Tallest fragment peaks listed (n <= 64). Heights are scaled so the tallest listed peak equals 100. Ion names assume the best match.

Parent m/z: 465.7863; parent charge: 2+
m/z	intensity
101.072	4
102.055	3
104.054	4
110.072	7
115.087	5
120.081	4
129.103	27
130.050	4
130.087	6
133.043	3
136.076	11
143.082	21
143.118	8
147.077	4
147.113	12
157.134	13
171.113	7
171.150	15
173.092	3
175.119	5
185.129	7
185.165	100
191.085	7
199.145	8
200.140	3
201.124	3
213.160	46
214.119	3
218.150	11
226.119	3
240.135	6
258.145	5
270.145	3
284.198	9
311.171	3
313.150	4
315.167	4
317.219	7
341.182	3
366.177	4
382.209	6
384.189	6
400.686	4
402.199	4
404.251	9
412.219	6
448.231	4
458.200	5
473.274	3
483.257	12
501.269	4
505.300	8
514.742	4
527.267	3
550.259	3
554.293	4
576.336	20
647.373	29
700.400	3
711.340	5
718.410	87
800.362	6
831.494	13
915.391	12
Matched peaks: 147.113 (y1 +K); 218.150 (y2 +A); 317.219 (y3 +V); 404.251 (y4 +S); 505.300 (y5 +T); 576.336 (y6 +A); 647.373 (y7 +A); 718.410 (y8 +A); 831.494 (y9 +L); 213.160 (b2 +VL); 284.198 (b3 +A); 129.103 (y1-H2O); 130.087 (y1-NH3); 200.140 (y2-H2O); 201.124 (y2-NH3); 700.400 (y8-H2O); 185.165 (a2); 115.087 (AA-CO internal); 143.082 (AA internal); 143.118 (VA-CO internal); 157.134 (LA-CO internal); 171.113 (VA internal); 173.092 (AT internal); 185.129 (LA internal); 214.119 (AAA internal); 240.135 (SVA-H2O internal); 258.145 (SVA internal); 315.167 (AAAT internal)
Candidate: VLAAATSVAK - confident
Mods: none
Intensity explained: 71%
Cleavages seen: 9 of 9
Precursor neutral mass: 929.558 Da
Stretches of unproven order: none

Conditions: Species: Actinia fragacea. Recorded for this sample: extract: SDT buffer protein extract, trypsin digest. The protease here was trypsin. For these measurements the instrument was Q Exactive HF and fragmentation was done by HCD.